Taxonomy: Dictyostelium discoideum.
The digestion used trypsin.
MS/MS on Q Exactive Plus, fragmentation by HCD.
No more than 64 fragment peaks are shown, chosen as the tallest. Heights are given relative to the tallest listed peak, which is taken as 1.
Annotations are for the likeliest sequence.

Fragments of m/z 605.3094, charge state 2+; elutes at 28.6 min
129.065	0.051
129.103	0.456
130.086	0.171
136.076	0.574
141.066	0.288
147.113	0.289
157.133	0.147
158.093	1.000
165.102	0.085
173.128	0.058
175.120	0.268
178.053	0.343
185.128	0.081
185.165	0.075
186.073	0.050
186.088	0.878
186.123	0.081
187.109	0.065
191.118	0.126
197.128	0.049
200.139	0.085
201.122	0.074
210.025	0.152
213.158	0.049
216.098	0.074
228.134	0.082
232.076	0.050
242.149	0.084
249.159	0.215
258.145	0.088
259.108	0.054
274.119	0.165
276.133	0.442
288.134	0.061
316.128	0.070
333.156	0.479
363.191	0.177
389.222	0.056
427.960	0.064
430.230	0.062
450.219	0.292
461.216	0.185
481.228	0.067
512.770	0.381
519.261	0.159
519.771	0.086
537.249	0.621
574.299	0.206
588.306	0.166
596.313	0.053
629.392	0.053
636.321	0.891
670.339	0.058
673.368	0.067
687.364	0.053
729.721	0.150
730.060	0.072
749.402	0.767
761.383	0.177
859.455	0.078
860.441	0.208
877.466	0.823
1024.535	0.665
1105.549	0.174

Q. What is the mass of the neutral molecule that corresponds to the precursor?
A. Computed: 1208.604 Da. Method: (m/z − 1.00728) × 2.

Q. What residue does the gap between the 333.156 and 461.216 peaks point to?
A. The residue matching the gap of 128.060 is glutamine (Q), residue mass 128.059.

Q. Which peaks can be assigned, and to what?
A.
m/z 147.11: y1
m/z 363.19: y3
m/z 450.22: y4
m/z 537.25: y5
m/z 636.32: y6
m/z 749.40: y7
m/z 877.47: y8
m/z 1024.54: y9
m/z 512.77: y9(2+)
m/z 186.09: b2
m/z 333.16: b3
m/z 461.22: b4
m/z 574.30: b5
m/z 673.37: b6
m/z 129.10: y1-18
m/z 130.09: y1-17
m/z 258.15: y2-18
m/z 859.46: y8-18
m/z 860.44: y8-17
m/z 430.23: y8-18(2+)
m/z 316.13: b3-17
m/z 158.09: a2
m/z 185.17: IV-28 internal
m/z 187.11: VS internal
m/z 213.16: IV internal
m/z 242.15: QI internal
m/z 276.13: FQ internal

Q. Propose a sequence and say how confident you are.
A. NAFQIVSSSEK
Probability: 0.99

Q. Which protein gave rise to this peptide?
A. Pleckstrin domain-containing protein (gxcX, Q86HN1), residues 434 to 444.

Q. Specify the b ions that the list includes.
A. b2, b3, b4, b5 and b6.

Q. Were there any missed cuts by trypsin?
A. No site was missed.